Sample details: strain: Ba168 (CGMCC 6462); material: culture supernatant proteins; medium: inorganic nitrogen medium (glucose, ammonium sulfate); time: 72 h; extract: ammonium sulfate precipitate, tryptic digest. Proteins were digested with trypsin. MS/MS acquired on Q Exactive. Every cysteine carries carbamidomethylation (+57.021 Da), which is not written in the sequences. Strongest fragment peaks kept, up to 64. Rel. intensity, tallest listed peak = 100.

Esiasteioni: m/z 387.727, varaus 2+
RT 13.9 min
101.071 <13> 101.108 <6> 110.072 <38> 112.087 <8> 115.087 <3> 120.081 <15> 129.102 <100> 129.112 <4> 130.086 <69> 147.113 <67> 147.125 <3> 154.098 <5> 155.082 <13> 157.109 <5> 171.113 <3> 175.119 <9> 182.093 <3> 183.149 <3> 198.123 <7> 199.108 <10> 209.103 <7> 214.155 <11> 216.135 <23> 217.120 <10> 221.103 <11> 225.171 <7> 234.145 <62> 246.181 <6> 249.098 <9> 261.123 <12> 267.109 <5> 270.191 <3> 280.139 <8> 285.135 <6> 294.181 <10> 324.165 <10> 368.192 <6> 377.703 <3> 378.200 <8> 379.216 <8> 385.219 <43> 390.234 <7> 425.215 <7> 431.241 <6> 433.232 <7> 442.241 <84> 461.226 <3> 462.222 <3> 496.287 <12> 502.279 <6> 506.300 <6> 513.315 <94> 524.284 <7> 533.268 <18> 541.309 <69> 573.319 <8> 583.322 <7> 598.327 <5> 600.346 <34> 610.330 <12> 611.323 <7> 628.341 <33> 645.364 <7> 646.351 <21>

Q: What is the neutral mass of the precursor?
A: That works out to 773.439 Da: (m/z − 1.00728) × 2.

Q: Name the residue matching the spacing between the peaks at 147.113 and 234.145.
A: The difference is 87.032, which corresponds to serine (S), residue mass 87.032.

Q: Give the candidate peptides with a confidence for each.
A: RIDGVSK
Match confidence: firm, 99%

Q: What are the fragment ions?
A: 147.113: y1+, 234.145: y2+, 390.234: y4+, 270.191: b2+, 385.219: b3+, 442.241: b4+, 541.309: b5+, 628.341: b6+, 129.102: y1-H2O+, 130.086: y1-NH3+, 216.135: y2-H2O+, 217.120: y2-NH3+, 368.192: b3-NH3+, 425.215: b4-NH3+, 524.284: b5-NH3+, 610.330: b6-H2O+, 129.112: a1+, 513.315: a5+, 600.346: a6+, 379.216: precursor-NH3++, 101.108: immonium K, 112.087: immonium R-NH3

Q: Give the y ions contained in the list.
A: y1, y2 and y4.

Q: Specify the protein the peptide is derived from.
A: VWFA domain-containing protein (BKP66_07500, A0AAP7N9P6), residues 52 to 58; the same sequence is also encoded elsewhere (other genes: 1).

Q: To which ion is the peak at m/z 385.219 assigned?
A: m/z: 385.219 | Ion: b3+ | Description: the first 3 residues (RID), charge 1+